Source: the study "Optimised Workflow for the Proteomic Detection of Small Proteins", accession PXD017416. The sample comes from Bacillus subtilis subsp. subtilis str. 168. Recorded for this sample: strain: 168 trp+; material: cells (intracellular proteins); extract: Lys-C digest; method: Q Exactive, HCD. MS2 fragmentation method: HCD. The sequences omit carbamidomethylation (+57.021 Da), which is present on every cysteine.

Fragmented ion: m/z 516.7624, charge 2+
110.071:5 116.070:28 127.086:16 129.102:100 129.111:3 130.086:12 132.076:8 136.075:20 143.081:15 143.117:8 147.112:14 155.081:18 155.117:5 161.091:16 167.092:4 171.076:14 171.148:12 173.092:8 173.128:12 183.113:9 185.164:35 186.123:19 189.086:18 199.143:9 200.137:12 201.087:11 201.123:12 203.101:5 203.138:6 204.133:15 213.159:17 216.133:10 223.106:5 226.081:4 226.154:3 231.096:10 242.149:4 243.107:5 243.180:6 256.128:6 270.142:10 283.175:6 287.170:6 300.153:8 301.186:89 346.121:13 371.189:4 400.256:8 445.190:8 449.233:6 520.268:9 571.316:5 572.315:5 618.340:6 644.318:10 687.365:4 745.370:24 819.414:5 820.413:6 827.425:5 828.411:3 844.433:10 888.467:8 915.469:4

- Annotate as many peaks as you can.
  y1 +K 147.112 | y2 +G 204.133 | y3 +P 301.186 | y4 +V 400.256 | y6 +ED 644.318 | y7 +T 745.370 | y8 +V 844.433 | b2 +ST 189.086 | y1-H2O 129.102 | y1-NH3 130.086 | y2-H2O 186.123 | y3-H2O 283.175 | b2-H2O 171.076 | b3-H2O 270.142 | b4-H2O 371.189 | a2 161.091 | int. TED 346.121 | int. VTED 445.190

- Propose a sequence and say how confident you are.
  1) STVTEDVPGK: 0.99

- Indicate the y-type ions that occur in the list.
  y1, y2, y3, y4, y6, y7 and y8.

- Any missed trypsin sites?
  None.

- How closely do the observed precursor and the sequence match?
  A theoretical m/z of 516.7640 puts the error at -3.2 ppm.